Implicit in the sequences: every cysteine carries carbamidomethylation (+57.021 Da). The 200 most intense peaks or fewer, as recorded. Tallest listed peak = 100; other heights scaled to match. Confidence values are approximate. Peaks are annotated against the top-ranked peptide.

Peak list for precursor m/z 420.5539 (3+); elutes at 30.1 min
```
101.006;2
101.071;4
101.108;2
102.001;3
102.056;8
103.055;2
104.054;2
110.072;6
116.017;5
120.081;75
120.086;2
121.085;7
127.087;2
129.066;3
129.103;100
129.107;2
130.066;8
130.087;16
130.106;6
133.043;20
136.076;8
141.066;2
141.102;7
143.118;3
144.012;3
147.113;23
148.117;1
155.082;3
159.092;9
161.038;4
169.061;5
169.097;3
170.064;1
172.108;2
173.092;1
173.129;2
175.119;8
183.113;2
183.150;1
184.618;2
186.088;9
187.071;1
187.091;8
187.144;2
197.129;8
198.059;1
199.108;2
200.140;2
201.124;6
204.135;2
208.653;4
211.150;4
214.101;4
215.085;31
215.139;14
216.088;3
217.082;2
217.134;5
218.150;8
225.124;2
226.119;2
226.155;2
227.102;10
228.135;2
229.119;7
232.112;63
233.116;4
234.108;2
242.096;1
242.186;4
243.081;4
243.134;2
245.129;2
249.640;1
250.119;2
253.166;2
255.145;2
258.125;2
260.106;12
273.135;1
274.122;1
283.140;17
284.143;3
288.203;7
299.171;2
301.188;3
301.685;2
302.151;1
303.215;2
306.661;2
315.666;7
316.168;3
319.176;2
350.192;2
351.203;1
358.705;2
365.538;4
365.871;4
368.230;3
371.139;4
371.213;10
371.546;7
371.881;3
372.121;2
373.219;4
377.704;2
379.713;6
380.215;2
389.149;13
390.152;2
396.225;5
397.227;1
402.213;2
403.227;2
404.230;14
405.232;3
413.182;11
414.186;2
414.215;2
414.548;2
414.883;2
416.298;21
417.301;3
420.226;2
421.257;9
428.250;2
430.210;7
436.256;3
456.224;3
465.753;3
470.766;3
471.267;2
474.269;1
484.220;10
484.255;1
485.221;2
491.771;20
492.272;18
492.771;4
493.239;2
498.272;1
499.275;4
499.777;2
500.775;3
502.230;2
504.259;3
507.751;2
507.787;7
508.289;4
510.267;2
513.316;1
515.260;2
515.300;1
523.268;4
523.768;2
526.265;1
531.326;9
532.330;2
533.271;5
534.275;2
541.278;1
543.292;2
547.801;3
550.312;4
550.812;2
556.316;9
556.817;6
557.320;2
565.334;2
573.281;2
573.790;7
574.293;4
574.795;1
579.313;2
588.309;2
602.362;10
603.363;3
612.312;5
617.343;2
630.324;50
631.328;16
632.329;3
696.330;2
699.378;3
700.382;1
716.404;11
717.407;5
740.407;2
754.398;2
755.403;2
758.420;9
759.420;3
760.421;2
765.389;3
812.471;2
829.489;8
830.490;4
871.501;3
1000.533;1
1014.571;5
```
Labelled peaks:
147.113 y1
218.150 y2
404.230 y3
533.271 y4
758.420 y6
379.713 y6(2+)
871.501 y7
436.256 y7(2+)
500.775 y8(2+)
550.312 y9(2+)
260.106 b2
389.149 b3
502.230 b4
630.324 b5
315.666 b5(2+)
129.103 y1-18
130.087 y1-17
200.140 y2-18
201.124 y2-17
515.260 y4-18
740.407 y6-18
491.771 y8-18(2+)
242.096 b2-18
371.139 b3-18
484.220 b4-18
612.312 b5-18
306.661 b5-18(2+)
133.043 a1
232.112 a2
413.182 internal PEW
541.278 internal KPEW
101.108 immonium K
102.056 immonium E
159.092 immonium W
148.117 y1 13C
233.116 a2 13C
316.168 b5(2+) 13C
380.215 y6(2+) 13C
390.152 b3 13C
405.232 y3 13C
414.186 internal PEW 13C
485.221 b4-18 13C
492.272 y8-18(2+) 13C
492.771 y8-18(2+) 13C2
534.275 y4 13C
550.812 y9(2+) 13C
631.328 b5 13C
632.329 b5 13C2
759.420 y6 13C
760.421 y6 13C2
Candidate sequences:
  CVEIKPEWAK (prob. 0.99)
Mods: only the fixed ones | Molecular formula: C57H90N14O16S | Mass error: +1.5 ppm | Share of listed intensity explained: 44% | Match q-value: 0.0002 | Source protein: Stress-induced-phosphoprotein 1 (LOC116296946, A0A6P8I070) | Order taken from the database: none
Looks chimeric with: FPGQLNADLRK (3+, m/z 420.24): b2 245.129, b3 302.151, y2 303.215, y3 416.298, b4 430.210, y4 531.326, b5 543.292, y5 602.362, y6 716.404, y7 829.489, y9 1014.571

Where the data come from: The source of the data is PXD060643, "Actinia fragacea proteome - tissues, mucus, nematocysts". The sample was prepared from Actinia fragacea. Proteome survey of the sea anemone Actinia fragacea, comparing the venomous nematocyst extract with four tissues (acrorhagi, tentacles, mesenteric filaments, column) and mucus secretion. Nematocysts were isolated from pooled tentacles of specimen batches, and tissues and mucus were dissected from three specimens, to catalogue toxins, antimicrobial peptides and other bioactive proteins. Sample details: extract: SDT buffer protein extract, trypsin digest. enzyme=trypsin. Measured on Q Exactive HF (HCD).